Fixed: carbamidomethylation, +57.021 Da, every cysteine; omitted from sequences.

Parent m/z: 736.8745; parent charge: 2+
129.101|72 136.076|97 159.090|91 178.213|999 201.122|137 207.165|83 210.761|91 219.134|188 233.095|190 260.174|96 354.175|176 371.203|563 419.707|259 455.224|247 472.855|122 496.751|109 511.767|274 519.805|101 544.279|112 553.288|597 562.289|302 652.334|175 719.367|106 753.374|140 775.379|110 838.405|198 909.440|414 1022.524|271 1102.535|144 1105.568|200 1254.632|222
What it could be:
1. K(gg)QPPSDAALTMLS (very high)
PTMs: a diglycine remnant of ubiquitin on K1 | Molecular formula: C62H105N17O22S | Calculated monoisotopic mass: 1471.7341 Da | Mass error: +0.2 ppm | Explained intensity: 63% | Bond coverage: 7 of 12 | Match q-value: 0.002 | Protein: E3 ubiquitin-protein ligase RNF213 (RNF213, Q63HN8) | Location: 1718-1730 | Cleavage: one end was not made by the enzyme
Peak assignments: 553.288 [b10-H2O^2], 371.203 [b2], 909.440 [b8], 562.289 [b10^2], 511.767 [b9^2], 1022.524 [b9], 419.707 [b7^2], 455.224 [b8^2], 1105.568 [b10-H2O], 838.405 [b7], 233.095 [TM internal], 219.134 [y2], 354.175 [b2-NH3], 652.334 [b5], 1102.535 [y11], 201.122 [y2-H2O]

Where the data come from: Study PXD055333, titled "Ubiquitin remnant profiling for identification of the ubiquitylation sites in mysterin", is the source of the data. Species: Homo sapiens. The sample: strain: HEK293T; material: cells; genotype: mysterin RING finger mutant (H4014N) overexpression; extract: K-ε-GG ubiquitin remnant peptide enrichment. For digestion, trypsin was used. MS2 spectra: HCD, acquired on Orbitrap Fusion Lumos.